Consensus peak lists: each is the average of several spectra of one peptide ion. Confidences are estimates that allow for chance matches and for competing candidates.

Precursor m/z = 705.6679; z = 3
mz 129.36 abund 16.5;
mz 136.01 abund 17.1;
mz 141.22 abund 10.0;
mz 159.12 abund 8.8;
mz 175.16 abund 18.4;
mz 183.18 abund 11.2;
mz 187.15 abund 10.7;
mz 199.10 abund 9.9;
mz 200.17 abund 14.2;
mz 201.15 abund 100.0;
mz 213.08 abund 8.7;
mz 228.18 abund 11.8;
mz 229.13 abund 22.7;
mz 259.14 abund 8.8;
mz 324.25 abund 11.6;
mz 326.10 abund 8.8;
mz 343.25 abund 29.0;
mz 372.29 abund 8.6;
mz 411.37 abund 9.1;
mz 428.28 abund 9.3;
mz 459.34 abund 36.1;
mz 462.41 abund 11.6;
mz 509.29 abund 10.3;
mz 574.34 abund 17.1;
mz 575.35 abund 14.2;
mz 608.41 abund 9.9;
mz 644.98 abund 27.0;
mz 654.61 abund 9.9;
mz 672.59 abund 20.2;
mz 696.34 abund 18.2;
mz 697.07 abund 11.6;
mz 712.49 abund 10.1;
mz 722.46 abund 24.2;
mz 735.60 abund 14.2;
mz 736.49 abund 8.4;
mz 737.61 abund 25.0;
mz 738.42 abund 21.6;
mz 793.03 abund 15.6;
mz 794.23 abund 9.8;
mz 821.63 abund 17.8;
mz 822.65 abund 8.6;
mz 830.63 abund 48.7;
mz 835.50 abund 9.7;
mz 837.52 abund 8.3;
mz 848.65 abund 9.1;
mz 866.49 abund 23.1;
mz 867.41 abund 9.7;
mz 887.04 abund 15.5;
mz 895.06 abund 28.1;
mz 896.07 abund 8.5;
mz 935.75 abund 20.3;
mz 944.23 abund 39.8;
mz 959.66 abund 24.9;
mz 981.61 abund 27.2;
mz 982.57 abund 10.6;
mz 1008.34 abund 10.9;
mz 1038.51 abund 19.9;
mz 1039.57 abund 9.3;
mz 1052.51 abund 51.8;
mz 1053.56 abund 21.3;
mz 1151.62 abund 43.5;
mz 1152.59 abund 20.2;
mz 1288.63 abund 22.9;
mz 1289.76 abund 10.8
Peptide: DINLGQWHVADEYDGQVR, probability 99%
Modifications: none; Chemical formula: C92H135N27O31; Monoisotopic mass: 2113.9817 Da; Intensity explained: 56%; Cleavages seen: 11 of 17; Stretches of unproven order: D1-I2, G5-W7, E12-Y13, G15-V17
Matched peaks:
y1	175.16
y4	459.34
y5	574.34
y7	866.49
y8	981.61
y9	1052.51
y10	1151.62
y11	1288.63
y11++	644.98
y14++	830.63
y15++	887.04
y16++	944.23
b2	229.13
b3	343.25
y14-H2O++	821.63
b15-H2O++	848.65
a2	201.15
a4	428.28
Y immonium	136.01
W immonium	159.12
y7 isotope	867.41
y8 isotope	982.57
y9 isotope	1053.56
y10 isotope	1152.59
y11 isotope	1289.76

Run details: The sample originates from Zea mays. Ions fragmented via HCD. Fragment masses are of low resolution, good to about 0.5 m/z.